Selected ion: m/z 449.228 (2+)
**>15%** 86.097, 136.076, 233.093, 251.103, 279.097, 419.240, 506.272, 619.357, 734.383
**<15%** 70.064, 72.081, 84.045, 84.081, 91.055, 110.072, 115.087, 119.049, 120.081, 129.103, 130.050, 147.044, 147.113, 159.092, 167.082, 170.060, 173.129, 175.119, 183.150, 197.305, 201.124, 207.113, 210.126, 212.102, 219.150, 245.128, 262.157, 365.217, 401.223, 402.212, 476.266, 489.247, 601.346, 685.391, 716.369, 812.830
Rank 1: YDLSPFR 0.99
PTMs: none | Chemical formula: C42H60N10O12 | Calculated monoisotopic mass: 896.4392 Da | Protein match: SAC domain-containing protein (SMACR_03774, A0A8S8ZGV2) | Protein positions: 653-659 | Taxon: Sordaria macrospora | Observed mass: 896.441 Da | Stretches of unproven order: P5-F6
Explained peaks: [(70.06, "immonium P"), (86.10, "immonium L/I"), (120.08, "immonium F"), (136.08, "immonium Y"), (173.13, "internal LS-CO"), (175.12, "y(1)"), (201.12, "internal LS"), (245.13, "y(4)-NH3++"), (251.10, "a(2)"), (279.10, "b(2)"), (402.21, "y(3)-NH3"), (419.24, "y(3)"), (489.25, "y(4)-NH3"), (506.27, "y(4)"), (601.35, "y(5)-H2O"), (619.36, "y(5)"), (716.37, "y(6)-H2O"), (734.38, "y(6)")]

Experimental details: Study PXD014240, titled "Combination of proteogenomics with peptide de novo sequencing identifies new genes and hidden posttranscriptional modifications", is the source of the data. Taxon: Sordaria macrospora. Recorded for this sample: strain: R19027 (wild type); genotype: wild type; genome: PRJNA391581; material: mycelium; time: 7 days; medium: BMM liquid medium; method: trypsin digestion, pH 8. Proteolysis was carried out with trypsin.